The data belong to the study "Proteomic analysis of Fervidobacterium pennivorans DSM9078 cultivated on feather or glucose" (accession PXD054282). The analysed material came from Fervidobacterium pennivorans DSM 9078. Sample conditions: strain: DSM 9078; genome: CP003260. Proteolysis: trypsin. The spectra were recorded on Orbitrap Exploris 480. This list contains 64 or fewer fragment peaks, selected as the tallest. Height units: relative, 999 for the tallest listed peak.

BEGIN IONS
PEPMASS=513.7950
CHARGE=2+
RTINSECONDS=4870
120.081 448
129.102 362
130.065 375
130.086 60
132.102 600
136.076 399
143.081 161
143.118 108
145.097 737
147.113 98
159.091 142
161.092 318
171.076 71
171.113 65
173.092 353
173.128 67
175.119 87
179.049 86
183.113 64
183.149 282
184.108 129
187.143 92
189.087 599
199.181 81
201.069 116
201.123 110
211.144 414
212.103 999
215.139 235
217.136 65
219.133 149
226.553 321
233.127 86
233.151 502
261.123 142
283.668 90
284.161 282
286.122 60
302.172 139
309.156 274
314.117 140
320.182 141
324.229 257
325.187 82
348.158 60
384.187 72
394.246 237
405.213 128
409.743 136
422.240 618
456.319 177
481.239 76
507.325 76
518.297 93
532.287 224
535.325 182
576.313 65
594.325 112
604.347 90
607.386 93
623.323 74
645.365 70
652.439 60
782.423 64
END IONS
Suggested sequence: TAPNPIISTL
Reliability: 99%
Alternatives: none
Mods: none
Elemental formula: C46H79N11O15
Error: -0.3 ppm
Bond coverage: 7 of 9
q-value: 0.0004
Measured neutral mass: 1025.575 Da
Residues the ladder does not order: T1-A2, P3-N4
What each peak is:
y1 132.10
a2 145.10
b2 173.09
y2-H2O 215.14
y2 233.15
y3-H2O 302.17
internal PNP 309.16
y3 320.18
internal PII 324.23
internal NPI 325.19
b4 384.19
internal PNPI 422.24
b5 481.24
internal PNPII 535.33
b6-H2O 576.31
b6 594.33